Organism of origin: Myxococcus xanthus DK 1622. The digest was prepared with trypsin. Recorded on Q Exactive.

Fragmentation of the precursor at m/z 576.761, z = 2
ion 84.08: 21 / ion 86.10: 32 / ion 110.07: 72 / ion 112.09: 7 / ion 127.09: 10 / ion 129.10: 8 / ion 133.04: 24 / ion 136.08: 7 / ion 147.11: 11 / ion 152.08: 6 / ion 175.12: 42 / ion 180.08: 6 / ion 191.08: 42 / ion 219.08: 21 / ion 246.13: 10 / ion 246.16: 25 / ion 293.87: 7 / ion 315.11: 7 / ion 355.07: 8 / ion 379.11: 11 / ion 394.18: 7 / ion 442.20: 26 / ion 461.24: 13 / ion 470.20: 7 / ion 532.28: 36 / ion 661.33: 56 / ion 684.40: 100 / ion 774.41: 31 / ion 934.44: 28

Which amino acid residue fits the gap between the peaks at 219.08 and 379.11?
The residue mass of cysteine (C) with carbamidomethylation is 160.03, which matches the gap of 160.03.

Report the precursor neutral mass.
By the relation M = (m/z − 1.00728) × 2, M is 1151.507 Da.

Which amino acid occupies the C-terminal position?
Arginine [R].

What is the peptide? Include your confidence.
M[Oxidation]AC[Carbamidomethyl]IEAGATGR, 0.99

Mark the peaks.
175.12 -> y(1); 461.24 -> y(5); 532.28 -> y(6); 661.33 -> y(7); 774.41 -> y(8); 934.44 -> y(9); 219.08 -> b(2); 379.11 -> b(3); 315.11 -> b(3)-CH4SO; 191.08 -> a(2); 86.10 -> immonium L/I; 112.09 -> immonium R-NH3; 133.04 -> immonium C(cam)

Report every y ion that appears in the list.
y1, y5, y6, y7, y8 and y9.

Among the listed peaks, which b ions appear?
b2 and b3.